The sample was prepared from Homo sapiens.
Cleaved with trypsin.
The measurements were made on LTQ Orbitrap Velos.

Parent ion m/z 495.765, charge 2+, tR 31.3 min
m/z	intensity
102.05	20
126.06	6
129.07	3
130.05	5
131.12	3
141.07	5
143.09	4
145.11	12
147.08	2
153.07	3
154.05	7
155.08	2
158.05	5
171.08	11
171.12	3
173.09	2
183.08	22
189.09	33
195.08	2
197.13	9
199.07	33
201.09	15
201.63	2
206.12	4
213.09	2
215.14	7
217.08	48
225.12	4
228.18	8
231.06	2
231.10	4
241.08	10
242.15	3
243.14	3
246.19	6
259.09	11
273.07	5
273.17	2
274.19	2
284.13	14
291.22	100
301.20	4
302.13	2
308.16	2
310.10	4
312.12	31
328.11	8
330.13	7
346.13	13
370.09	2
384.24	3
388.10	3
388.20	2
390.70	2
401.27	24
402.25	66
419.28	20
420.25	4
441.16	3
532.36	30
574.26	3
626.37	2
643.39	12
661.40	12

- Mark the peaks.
  291.22	y1
402.25	y2-NH3
217.08	internal SE
199.07	internal SE-H2O
189.09	internal SE-CO
312.12	b3-H2O
532.36	y3
401.27	y2-H2O
183.08	b2-H2O
419.28	y2
102.05	immonium E
201.09	b2
346.13	internal SEE
661.40	y4
643.39	y4-H2O
259.09	internal EE
241.08	internal EE-H2O
328.11	internal SEE-H2O
215.14	internal EL-CO
330.13	b3
225.12	internal EL-H2O
231.10	internal EE-CO
243.14	internal EL
242.15	internal LQ
441.16	b4-H2O
173.09	a2
274.19	y1-NH3
302.13	a3

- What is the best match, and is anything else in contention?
  [Acetyl]-ASEELQK[iTRAQ4plex]
Estimated probability: 0.99
Close rivals: none